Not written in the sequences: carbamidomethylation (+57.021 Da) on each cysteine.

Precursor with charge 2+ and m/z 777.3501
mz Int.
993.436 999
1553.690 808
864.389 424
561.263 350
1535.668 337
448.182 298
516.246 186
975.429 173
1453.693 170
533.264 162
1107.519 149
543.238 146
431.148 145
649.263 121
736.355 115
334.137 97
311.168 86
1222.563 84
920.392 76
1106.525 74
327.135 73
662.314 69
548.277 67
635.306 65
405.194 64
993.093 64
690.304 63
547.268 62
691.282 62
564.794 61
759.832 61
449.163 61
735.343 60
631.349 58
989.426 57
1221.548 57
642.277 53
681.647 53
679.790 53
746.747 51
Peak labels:
y3 +EEK 405.194
y5 +AA 547.268
y7 +TS 735.343
y8 +E 864.389
y9 +E 993.436
b3 +FGE 334.137
b4 +N 448.182
b5 +I 561.263
b6 +E 690.304
b8 +ET 920.392
y9-H2O 975.429
a5 533.264
a6 662.314
parent 1553.690
Putative peptide: FGENIEETSAAEEK, 99%
Mods: none
Source protein: Cytoskeleton-associated protein 2 (CKAP2, A5D7U0)
Location: 456-469
Taxon: Bos taurus
Observed mass: 1552.686 Da

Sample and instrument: The material is from Bos taurus. Recorded for this sample: material: pool of 4 embryos; time: blastocyst. The proteins had been digested by trypsin. What were the spectra measured on? timsTOF.